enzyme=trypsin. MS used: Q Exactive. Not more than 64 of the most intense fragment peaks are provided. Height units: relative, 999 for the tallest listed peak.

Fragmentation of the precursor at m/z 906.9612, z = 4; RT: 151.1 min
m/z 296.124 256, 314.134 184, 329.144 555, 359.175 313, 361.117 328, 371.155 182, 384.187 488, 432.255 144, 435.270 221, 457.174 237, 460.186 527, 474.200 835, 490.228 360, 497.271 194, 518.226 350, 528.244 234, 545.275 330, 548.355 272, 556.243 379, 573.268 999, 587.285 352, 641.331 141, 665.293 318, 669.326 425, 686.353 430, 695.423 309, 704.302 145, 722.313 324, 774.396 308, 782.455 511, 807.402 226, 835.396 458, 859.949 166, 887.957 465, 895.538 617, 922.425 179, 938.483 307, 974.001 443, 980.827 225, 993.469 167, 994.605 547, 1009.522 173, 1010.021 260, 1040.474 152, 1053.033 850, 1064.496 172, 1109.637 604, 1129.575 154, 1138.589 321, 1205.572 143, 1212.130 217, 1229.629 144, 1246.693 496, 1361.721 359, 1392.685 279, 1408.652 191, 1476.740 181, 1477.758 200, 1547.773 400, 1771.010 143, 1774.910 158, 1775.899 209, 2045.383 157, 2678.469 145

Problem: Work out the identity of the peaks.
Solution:
435.270: y3
548.355: y4
695.423: y5
782.455: y6
895.538: y7
994.605: y8
1109.637: y9
1246.693: y10
1361.721: y11
1476.740: y12
1547.773: y13
774.396: y13²⁺
1774.910: y16
887.957: y16²⁺
938.483: y17²⁺
974.001: y18²⁺
1009.522: y19²⁺
1053.033: y20²⁺
329.144: b3
460.186: b4
573.268: b5
686.353: b6
1129.575: y22-NH3²⁺
556.243: b5-NH3
669.326: b6-NH3
545.275: a5
296.124: int(PSE-H2O)
314.134: int(PSE)
359.175: int(NMI)
361.117: int(DNM)
371.155: int(PSEG)
474.200: int(DNMI)
518.226: int(PSEGF)
665.293: int(PSEGFF)
1010.021: y19²⁺+i
1775.899: y16+i

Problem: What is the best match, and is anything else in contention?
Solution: VDNMIIPSEGFFGISAATGGLADDHDVLSFLLFR
Certainty: very strong, 99%

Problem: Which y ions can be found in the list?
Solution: y3, y4, y5, y6, y7, y8, y9, y10, y11, y12, y13, y16, y17, y18, y19 and y20.

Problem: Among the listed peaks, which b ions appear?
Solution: b3, b4, b5 and b6.